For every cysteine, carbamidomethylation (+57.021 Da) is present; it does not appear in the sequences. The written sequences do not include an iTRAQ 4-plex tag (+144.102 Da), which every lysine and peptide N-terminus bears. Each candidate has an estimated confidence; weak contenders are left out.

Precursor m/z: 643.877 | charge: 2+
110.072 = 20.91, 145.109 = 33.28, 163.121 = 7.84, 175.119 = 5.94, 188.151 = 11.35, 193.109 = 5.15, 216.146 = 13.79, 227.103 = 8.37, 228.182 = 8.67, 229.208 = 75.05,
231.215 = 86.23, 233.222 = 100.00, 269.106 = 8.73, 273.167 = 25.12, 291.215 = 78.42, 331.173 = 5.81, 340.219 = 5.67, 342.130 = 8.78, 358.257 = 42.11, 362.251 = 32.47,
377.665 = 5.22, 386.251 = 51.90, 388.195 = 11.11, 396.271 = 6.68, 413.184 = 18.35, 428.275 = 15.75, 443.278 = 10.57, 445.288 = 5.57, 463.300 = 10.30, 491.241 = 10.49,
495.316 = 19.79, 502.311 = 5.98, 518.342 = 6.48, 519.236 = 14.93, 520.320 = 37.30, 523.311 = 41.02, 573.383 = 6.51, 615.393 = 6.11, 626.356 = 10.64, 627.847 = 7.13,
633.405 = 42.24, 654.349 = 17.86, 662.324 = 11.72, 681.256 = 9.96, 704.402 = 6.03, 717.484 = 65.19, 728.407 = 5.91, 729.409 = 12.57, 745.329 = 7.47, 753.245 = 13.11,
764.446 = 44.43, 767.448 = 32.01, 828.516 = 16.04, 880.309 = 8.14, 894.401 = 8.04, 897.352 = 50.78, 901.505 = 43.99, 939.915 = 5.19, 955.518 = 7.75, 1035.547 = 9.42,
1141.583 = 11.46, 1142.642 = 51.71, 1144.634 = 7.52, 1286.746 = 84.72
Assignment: AGIHMLGTAK
Estimated probability: 0.99
Also possible: none in contention
Mods: only the fixed ones
Chemical formula: C51[13C]6H99N15[15N]2O14S
Calculated mass: 1285.7420 Da
Intensity explained: 47%
Bonds covered: 9 of 9
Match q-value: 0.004
Measured neutral mass: 1285.739 Da
Residues the ladder does not order: none
Peaks accounted for: 110.07 imm H; 145.11 intact tag; 188.15 a1; 216.15 b1; 273.17 b2; 291.22 y1; 358.26 a3; 362.25 y2; 386.25 b3; 445.29 y3-H2O; 463.30 y3; 495.32 a4; 502.31 y4-H2O; 520.32 y4; 523.31 b4; 615.39 y5-H2O; 626.36 a5; 633.41 y5; 654.35 b5; 764.45 y6; 901.51 y7; 1286.75 precursor

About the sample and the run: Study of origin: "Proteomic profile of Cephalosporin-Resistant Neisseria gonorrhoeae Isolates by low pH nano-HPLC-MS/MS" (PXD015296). Sample source (organism): Neisseria gonorrhoeae. Sample details: material: cells; medium: GC agar; time: 20 h growth; extract: whole-cell lysate, tryptic peptides; itraq channels: reference strain ATCC 49226 (114) and three cephalosporin-resistant clinical isolates (115, 116, 117). Digestion enzyme: trypsin. Data acquired on Q Exactive.